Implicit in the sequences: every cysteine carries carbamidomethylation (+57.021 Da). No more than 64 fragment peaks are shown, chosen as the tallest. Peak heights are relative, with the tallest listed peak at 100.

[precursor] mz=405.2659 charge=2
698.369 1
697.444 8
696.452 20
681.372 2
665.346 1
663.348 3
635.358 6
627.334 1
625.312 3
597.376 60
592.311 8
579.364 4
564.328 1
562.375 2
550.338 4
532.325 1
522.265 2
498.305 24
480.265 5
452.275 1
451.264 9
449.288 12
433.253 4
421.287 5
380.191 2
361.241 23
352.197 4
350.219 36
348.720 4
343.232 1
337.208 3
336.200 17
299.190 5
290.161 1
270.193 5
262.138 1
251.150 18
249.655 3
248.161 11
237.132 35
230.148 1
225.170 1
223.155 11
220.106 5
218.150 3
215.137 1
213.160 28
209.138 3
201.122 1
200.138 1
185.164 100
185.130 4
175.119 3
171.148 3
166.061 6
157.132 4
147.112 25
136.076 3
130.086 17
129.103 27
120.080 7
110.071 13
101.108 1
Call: LVVHITK (prob. 99%)
Modified residues: none
Molecular formula: C38H68N10O9
Precursor error: +0.2 ppm
Matched intensity: 80%
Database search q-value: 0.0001
Observed mass: 808.517 Da
Labelled peaks: 101.108: imm. K, 110.071: imm. H, 129.103: y1-H2O, 130.086: y1-NH3, 147.112: y1, 185.164: a2, 209.138: int. VH-CO, 213.160: b2, 215.137: int. IT, 223.155: int. HI-CO, 230.148: y2-H2O, 237.132: int. VH, 248.161: y2, 249.655: y4++, 251.150: int. HI, 299.190: y5++, 343.232: y3-H2O, 348.720: y6++, 350.219: int. VHI, 352.197: int. HIT, 361.241: y3, 449.288: b4, 451.264: int. VHIT, 498.305: y4, 562.375: b5, 579.364: y5-H2O, 597.376: y5, 696.452: y6

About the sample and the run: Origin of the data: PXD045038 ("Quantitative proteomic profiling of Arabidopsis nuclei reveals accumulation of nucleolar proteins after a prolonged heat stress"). The sample analysed here came from Arabidopsis thaliana. Conditions of this sample: strain: Col-0; material: seedling nuclei; time: 15-day-old seedlings; medium: MS medium with 1% sucrose; extract: nuclear protein extract. The peptides result from digestion with trypsin. Mass spectrometer: Q Exactive Plus.